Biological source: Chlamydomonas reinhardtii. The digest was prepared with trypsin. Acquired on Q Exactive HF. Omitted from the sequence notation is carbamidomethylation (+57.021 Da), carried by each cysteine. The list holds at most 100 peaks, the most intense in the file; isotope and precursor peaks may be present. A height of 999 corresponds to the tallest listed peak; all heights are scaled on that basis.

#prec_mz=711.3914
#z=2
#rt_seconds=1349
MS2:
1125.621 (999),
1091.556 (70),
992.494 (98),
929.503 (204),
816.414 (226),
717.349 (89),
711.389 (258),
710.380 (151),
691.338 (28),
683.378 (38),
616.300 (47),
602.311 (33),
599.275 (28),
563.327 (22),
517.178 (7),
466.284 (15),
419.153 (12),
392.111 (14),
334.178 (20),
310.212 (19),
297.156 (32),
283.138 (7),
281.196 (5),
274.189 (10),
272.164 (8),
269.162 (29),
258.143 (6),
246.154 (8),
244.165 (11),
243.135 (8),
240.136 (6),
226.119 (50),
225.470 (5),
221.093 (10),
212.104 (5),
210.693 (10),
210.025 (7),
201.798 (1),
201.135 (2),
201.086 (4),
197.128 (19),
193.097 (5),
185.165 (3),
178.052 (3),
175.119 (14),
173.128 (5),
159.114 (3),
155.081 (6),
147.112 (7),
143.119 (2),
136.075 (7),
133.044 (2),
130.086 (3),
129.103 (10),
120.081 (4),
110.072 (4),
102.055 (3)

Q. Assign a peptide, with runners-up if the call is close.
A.
1) APGAPVLVTPGSEAR, 99%

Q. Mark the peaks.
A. 102.055 [imm. E]; 155.081 [int. PG]; 175.119 [y_1]; 197.128 [int. PV]; 201.086 [int. EA]; 226.119 [b_3]; 246.154 [y_2]; 269.162 [a_4]; 297.156 [b_4]; 310.212 [int. PVL]; 563.327 [y_11^2]; 599.275 [y_6-NH3]; 616.300 [y_6]; 711.389 [precursor^2]; 717.349 [y_7]; 816.414 [y_8]; 929.503 [y_9]; 1125.621 [y_11]

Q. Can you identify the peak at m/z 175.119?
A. Identity of m/z 175.119: y_1 - the last residue (R), charge 1+.

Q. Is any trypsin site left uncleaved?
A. Missed sites: 0.